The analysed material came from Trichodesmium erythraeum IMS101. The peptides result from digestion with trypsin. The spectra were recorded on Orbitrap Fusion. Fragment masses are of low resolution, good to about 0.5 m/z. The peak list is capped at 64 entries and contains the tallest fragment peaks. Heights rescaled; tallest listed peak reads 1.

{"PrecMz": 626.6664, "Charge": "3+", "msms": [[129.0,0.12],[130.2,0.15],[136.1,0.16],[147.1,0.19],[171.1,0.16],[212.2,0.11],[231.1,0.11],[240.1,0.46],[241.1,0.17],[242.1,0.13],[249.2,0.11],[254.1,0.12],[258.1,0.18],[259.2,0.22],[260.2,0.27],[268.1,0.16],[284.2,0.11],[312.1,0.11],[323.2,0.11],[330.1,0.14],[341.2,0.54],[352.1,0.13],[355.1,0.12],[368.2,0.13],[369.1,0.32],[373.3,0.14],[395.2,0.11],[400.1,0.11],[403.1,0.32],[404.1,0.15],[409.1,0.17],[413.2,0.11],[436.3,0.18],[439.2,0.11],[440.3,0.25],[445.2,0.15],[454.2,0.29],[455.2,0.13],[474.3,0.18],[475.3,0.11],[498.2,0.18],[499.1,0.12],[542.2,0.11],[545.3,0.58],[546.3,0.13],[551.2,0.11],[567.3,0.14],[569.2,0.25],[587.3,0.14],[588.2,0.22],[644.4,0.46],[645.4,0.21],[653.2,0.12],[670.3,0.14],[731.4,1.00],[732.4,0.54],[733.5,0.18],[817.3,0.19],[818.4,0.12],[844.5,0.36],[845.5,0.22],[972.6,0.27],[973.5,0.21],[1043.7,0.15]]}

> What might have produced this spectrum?
EQEEAFTAGALSVATLLK
Est. probability: 0.99

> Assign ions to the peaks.
y1 147.1; b2-H2O 240.1; b2 258.1; y2 260.2; b3-H2O 369.1; y3 373.3; y4 474.3; b4-H2O 498.2; y5 545.3; y5 M+1 546.3; b5-H2O 569.2; b5 587.3; y6 644.4; y6 M+1 645.4; y7 731.4; y7 M+1 732.4; b7-H2O 817.3; b7-H2O M+1 818.4; y8 844.5; y8 M+1 845.5; y10 972.6; y10 M+1 973.5; y11 1043.7

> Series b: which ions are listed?
b2 and b5.

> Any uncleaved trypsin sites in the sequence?
No site was missed.